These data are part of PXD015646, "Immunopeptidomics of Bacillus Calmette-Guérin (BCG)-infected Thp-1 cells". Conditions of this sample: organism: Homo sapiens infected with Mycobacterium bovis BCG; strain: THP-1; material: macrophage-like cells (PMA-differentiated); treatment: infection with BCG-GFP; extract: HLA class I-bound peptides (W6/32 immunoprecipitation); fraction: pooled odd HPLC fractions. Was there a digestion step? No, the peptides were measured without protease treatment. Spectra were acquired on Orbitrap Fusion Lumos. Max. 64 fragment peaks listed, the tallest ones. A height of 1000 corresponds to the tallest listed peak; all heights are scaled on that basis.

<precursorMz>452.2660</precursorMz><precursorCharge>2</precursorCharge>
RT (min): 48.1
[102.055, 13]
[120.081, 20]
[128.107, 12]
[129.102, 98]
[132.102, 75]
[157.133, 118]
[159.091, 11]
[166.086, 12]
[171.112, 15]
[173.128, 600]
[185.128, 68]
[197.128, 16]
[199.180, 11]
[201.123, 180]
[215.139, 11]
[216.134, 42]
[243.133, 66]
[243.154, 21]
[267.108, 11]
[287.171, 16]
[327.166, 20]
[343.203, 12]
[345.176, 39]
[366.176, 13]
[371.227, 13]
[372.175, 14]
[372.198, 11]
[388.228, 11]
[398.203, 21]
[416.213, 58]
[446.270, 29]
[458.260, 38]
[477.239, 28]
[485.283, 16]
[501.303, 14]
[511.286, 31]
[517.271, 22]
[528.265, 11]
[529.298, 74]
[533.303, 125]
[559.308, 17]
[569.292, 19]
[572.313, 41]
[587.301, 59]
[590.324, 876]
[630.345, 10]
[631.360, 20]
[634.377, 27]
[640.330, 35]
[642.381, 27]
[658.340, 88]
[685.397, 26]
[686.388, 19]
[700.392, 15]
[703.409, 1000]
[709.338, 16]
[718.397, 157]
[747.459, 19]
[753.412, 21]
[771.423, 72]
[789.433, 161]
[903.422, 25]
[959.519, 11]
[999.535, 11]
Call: SIIGSARSL
Reliability: 99%
Modifications: none | Monoisotopic mass: 902.5185 Da | From protein: Large ribosomal subunit protein uL11m (MRPL11, Q9Y3B7) | Protein positions: 143-151 | Neutral mass: 902.517 Da | Order taken from the database: S1-I2
Peak annotations:
132.102,y1
446.270,y4
533.303,y5
590.324,y6
703.409,y7
201.123,b2
371.227,b4
458.260,b5
529.298,b6
685.397,b7
343.203,b7²⁺
572.313,y6-H2O
686.388,y7-NH3
511.286,b6-H2O
173.128,a2
501.303,a6
171.112,internal-IG
372.198,internal-GSAR